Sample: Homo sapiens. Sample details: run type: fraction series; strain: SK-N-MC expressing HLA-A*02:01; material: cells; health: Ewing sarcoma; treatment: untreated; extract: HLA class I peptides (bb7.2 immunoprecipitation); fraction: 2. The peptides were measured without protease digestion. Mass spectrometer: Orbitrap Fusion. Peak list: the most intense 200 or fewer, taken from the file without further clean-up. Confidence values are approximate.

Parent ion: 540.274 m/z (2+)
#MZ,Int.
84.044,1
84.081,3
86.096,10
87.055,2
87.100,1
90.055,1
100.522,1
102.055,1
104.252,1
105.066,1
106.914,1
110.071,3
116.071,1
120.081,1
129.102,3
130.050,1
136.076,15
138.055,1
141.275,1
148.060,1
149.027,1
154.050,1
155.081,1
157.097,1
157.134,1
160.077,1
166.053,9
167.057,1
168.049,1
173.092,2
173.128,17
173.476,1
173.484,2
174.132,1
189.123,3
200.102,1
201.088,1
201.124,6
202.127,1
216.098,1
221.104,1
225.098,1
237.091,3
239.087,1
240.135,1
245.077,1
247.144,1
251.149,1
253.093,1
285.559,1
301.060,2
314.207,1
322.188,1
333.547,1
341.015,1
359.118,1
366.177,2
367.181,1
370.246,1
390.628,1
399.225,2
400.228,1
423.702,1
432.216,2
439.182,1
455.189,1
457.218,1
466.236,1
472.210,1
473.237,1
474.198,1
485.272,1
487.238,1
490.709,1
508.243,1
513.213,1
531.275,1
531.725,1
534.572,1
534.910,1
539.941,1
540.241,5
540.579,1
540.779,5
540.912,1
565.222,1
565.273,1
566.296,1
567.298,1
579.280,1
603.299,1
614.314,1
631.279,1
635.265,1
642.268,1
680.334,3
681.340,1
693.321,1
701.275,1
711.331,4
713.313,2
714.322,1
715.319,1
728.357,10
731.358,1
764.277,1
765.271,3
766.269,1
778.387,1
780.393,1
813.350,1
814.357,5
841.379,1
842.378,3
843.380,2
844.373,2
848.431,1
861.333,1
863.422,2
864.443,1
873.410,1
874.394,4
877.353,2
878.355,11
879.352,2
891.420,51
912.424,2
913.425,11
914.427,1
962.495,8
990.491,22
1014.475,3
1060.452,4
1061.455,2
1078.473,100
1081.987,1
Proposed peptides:
#1 KQLDENYVA: confident
Intensity explained: 34%
From protein: Phosphatidylinositol 3,4,5-trisphosphate-dependent Rac exchanger 1 protein (PREX1, Q8TCU6)
Protein positions: 1414-1422
Taxon: Homo sapiens
Assignments:
ion	m/z
imm. E-H2O	84.044
imm. K-NH3	84.081
imm. L/I	86.096
imm. N	87.055
imm. L/I M+1	87.100
y1	90.055
imm. E	102.055
imm. Y	136.076
y2	189.123
b2-NH3	240.135
int. DEN	359.118
b3	370.246
b4	485.272
b8-NH3²⁺	487.238
b5	614.314
b6-NH3	711.331
b6	728.357
a7	863.422
b7-H2O	873.410
b7-NH3	874.394
b7	891.420
a8	962.495
b8	990.491